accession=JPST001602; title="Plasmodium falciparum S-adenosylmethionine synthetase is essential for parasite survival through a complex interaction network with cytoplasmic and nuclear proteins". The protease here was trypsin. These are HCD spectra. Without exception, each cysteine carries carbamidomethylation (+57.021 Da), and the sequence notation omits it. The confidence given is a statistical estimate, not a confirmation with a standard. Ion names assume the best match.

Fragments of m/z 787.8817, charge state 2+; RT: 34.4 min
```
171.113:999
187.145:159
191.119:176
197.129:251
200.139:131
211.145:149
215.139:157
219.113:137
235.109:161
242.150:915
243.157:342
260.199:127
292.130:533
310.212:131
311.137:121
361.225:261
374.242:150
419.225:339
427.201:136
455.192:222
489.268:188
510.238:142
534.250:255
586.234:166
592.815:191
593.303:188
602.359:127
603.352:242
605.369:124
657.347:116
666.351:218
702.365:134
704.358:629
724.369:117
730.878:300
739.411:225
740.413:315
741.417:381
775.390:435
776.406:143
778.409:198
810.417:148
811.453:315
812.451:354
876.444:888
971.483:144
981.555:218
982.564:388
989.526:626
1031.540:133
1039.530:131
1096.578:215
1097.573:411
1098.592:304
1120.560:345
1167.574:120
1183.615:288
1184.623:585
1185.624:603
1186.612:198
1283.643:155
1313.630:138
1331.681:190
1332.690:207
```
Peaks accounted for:
mz,ion
419.225,y4+
534.250,y5+ +D
704.358,y7+ +GL
775.390,y8+ +A
876.444,y9+ +T
989.526,y10+ +L
1120.560,y11+ +M
1283.643,y12+ +Y
292.130,b3+ +SGF
455.192,b4+ +Y
586.234,b5+ +M
242.150,int AGL
Putative IDs:
* SGFYMLTAGLDGQSK - 99%
Mods: none
Chemical formula: C69H107N17O23S
Error: +2.7 ppm
Intensity explained: 31%
Cleavages seen: 8 of 14
Neutral mass: 1573.749 Da
Order taken from the database: S1-F3, G9-L10, G12-K15